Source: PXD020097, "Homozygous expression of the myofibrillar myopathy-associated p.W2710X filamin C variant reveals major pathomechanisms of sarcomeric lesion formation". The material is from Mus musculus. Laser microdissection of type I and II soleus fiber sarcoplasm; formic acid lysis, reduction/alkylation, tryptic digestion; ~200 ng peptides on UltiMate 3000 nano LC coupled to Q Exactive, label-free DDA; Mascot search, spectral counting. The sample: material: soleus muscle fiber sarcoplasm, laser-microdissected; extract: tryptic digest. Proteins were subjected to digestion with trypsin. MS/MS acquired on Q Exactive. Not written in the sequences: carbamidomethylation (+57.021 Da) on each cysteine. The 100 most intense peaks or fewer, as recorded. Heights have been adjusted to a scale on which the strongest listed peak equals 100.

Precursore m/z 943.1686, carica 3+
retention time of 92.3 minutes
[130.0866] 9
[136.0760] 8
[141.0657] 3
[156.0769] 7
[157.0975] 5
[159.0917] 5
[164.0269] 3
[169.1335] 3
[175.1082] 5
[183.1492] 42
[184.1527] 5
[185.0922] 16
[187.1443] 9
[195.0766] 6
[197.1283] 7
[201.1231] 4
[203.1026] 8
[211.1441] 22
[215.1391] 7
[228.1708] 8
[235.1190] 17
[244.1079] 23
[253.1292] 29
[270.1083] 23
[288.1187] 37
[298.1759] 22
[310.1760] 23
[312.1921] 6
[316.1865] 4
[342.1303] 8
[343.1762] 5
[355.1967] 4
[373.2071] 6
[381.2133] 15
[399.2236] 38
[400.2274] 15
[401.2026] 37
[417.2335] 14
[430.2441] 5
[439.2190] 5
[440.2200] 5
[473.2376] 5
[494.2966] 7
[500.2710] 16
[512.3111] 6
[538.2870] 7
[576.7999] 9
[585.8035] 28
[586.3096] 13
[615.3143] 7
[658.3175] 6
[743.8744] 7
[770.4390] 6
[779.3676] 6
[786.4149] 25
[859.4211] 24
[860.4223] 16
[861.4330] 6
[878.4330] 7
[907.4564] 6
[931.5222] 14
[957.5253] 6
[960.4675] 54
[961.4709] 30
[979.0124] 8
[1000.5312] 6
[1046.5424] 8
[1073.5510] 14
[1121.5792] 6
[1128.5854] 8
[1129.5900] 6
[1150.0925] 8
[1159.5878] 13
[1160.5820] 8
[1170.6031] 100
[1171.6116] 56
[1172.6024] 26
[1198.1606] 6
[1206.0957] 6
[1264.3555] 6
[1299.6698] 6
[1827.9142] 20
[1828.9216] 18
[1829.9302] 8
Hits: {"TTITIGWVKPLFDGGAPITGYTVEYK": "probable, 90%"}
Molecular formula: C134H203N29O38
Calculated mass: 2826.4844 Da
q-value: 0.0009
Organism: Mus musculus
Neutral mass: 2826.484 Da
Stretches of unproven order: I5-K9, P10-A16, G20-T22, Y25-K26
Peak assignments:
* 310.1760 = y2
* 439.2190 = y3
* 538.2870 = y4
* 859.4211 = y7
* 960.4675 = y8
* 1073.5510 = y9
* 1170.6031 = y10
* 585.8035 = y10^2
* 1827.9142 = y17
* 203.1026 = b2
* 316.1865 = b3
* 417.2335 = b4
* 130.0866 = y1-NH3
* 576.7999 = y10-H2O^2
* 185.0922 = b2-H2O
* 298.1759 = b3-H2O
* 399.2236 = b4-H2O
* 512.3111 = b5-H2O
* 175.1082 = a2
* 183.1492 = int. PL-CO
* 187.1443 = int. TI-CO
* 197.1283 = int. TI-H2O
* 201.1231 = int. TV
* 211.1441 = int. PL
* 215.1391 = int. TI
* 228.1708 = int. VK
* 244.1079 = int. GW
* 312.1921 = int. PIT
* 343.1762 = int. GWV
* 473.2376 = int. PLFD
* 136.0760 = immonium Y
* 159.0917 = immonium W
* 184.1527 = int. PL-CO 13C
* 400.2274 = b4-H2O 13C
* 586.3096 = y10^2 13C
* 860.4223 = y7 13C
* 861.4330 = y7 13C2
* 961.4709 = y8 13C
* 1171.6116 = y10 13C
* 1828.9216 = y17 13C
* 1829.9302 = y17 13C2